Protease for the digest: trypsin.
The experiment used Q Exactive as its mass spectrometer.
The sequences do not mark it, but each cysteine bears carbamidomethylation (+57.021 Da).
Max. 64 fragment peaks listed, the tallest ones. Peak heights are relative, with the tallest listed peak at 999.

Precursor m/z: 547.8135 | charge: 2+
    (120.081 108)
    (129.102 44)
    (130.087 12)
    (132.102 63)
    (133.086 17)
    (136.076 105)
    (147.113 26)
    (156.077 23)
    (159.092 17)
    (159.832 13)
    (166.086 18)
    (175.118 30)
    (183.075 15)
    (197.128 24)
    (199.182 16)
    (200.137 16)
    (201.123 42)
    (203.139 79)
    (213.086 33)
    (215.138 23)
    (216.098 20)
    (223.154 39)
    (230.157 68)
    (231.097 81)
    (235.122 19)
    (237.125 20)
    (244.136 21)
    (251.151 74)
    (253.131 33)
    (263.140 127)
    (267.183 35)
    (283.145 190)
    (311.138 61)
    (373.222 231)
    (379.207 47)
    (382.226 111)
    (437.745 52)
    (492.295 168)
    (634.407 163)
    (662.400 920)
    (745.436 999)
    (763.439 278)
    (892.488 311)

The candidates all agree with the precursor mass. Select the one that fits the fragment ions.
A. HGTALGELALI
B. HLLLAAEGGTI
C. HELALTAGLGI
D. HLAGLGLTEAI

(D)
Matches (b and y ions) = 1 for A, 2 for B, 1 for C and 9 for D.

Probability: 99%
Marked peaks:
y1: 132.102
int. LT-H2O: 197.128
y2: 203.139
int. TE-H2O: 213.086
int. LT: 215.138
a2: 223.154
int. TE: 231.097
b2: 251.151
b8-H2O++: 373.222
b4: 379.207
b8++: 382.226
b9-H2O++: 437.745
b5: 492.295
a7: 634.407
b7: 662.400
b8-H2O: 745.436
b8: 763.439
b9: 892.488